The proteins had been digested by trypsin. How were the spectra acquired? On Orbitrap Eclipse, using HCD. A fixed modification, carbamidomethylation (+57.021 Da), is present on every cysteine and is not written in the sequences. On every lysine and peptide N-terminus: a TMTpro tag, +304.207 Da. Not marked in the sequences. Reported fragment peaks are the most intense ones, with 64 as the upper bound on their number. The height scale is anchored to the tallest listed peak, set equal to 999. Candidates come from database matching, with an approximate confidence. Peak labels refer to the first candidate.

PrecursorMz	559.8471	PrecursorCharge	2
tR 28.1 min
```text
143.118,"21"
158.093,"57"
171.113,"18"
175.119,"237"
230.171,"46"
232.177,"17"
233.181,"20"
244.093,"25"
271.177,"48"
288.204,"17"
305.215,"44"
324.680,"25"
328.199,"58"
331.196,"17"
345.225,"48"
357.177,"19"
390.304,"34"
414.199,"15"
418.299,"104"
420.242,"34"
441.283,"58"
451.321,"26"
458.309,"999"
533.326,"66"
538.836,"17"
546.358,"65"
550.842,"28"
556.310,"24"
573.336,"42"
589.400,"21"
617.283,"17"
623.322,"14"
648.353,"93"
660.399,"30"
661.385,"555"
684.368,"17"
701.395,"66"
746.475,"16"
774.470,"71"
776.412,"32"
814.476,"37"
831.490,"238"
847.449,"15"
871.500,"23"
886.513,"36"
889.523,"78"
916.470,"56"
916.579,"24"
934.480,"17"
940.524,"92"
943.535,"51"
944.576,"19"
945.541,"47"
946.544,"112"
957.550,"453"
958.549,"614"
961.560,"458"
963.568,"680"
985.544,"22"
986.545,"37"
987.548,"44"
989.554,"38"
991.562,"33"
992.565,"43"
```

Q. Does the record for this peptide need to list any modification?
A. Nope.

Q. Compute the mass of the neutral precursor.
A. 1117.680 Da; that is (m/z − 1.00728) times 2.

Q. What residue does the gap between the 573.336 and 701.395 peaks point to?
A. The difference is 128.059, which corresponds to glutamine (Q), residue mass 128.059.

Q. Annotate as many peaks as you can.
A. {"175.119": "y1", "288.204": "y2", "345.225": "y3", "458.309": "y4", "573.336": "y5", "701.395": "y6", "418.299": "b1", "546.358": "b2", "661.385": "b3", "774.470": "b4", "831.490": "b5", "944.576": "b6", "158.093": "y1-NH3", "271.177": "y2-NH3", "328.199": "y3-NH3", "441.283": "y4-NH3", "556.310": "y5-NH3", "684.368": "y6-NH3", "390.304": "a1", "746.475": "a4", "916.579": "a6", "550.842": "precursor-H2O^2+", "143.118": "int LG-CO", "171.113": "int LG", "244.093": "int QD", "357.177": "int QDL", "414.199": "int QDLG", "305.215": "tag ion"}

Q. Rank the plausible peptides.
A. LQDLGLR
Confidence: 99%

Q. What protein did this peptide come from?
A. Putative hydrolase DDAH2 (Ddah2, Q99LD8), residues 107 to 113 (not unique: other genes encoding it, 1).

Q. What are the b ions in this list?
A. b1, b2, b3, b4, b5 and b6.

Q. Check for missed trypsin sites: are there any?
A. Zero.